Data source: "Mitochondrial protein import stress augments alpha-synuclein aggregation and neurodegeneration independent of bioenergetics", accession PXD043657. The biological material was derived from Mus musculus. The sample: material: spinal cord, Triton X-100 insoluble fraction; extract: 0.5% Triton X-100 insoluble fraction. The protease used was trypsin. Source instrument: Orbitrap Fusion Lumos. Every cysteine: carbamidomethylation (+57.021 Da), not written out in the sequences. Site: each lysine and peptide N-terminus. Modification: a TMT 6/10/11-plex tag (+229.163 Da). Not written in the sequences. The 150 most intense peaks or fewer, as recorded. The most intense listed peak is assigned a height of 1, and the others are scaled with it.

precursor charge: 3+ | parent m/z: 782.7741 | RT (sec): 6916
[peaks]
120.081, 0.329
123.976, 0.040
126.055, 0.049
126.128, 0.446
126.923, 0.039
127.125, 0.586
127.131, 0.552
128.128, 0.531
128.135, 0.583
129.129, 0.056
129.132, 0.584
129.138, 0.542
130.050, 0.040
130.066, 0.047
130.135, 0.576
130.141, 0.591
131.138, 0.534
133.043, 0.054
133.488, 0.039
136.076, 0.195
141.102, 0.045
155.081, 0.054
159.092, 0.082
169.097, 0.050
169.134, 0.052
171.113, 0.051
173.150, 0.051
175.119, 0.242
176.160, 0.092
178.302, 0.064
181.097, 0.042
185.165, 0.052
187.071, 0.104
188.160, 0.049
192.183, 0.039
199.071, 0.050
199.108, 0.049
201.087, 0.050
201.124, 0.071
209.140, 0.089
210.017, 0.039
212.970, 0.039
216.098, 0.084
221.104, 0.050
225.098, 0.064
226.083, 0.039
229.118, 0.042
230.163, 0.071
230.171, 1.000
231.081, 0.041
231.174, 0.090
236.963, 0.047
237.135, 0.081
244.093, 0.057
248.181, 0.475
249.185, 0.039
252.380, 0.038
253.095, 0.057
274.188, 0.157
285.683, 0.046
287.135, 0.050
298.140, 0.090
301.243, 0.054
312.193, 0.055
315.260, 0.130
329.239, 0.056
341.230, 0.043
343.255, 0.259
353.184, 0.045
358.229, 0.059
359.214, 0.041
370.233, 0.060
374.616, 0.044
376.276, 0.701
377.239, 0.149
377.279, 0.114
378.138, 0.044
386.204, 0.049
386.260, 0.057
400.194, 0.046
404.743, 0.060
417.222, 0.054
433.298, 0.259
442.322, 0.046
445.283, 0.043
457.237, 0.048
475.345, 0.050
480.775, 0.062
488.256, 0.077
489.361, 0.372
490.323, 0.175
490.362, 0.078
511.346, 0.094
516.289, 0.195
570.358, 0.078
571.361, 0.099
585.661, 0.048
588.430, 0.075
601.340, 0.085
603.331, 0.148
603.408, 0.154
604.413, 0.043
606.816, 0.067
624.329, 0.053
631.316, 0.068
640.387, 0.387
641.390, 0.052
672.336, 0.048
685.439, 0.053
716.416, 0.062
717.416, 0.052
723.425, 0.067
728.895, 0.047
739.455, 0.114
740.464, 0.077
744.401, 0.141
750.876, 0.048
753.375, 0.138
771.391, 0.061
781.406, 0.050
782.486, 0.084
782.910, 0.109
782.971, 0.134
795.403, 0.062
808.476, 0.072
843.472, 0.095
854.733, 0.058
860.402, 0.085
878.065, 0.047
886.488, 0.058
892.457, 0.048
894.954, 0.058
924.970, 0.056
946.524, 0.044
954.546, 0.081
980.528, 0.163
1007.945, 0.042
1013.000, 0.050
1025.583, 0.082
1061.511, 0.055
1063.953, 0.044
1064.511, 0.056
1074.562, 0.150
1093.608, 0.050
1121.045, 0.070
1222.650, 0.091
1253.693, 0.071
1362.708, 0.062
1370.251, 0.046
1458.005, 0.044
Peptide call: LPAEVSQAVELHVLDVAGNR (99%)
Modified residues: only the fixed ones
Molecular formula: C100[13C]4H173N28[15N]O32
Cleavages seen: 15 of 19
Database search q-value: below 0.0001
Protein: Leucine-rich repeat-containing protein 1 (Lrrc1, Q80VQ1)
Protein positions: 350-369
Neutral mass: 2345.300 Da
Assignments: tag reporter 126.128, tag reporter 127.125, tag reporter 127.131, tag reporter 128.128, tag reporter 128.135, tag reporter 129.129, tag reporter 129.132, tag reporter 129.138, tag reporter 130.135, tag reporter 130.141, tag reporter 131.138, y1 175.119, tag ion 230.171, tag ion 13C 231.174, int SQA 287.135, int PAE 298.140, a1 315.260, b1 343.255, int VSQA 386.204, y4-NH3 400.194, y4 417.222, b3 511.346, y5 516.289, y6 631.316, b4 640.387, b4 13C 641.390, b5 739.455, b5 13C 740.464, y7 744.401, b6-H2O 808.476, y8 843.472, b7 954.546, y9 980.528, b8 1025.583, y10 1093.608, y11 1222.650, b10 1253.693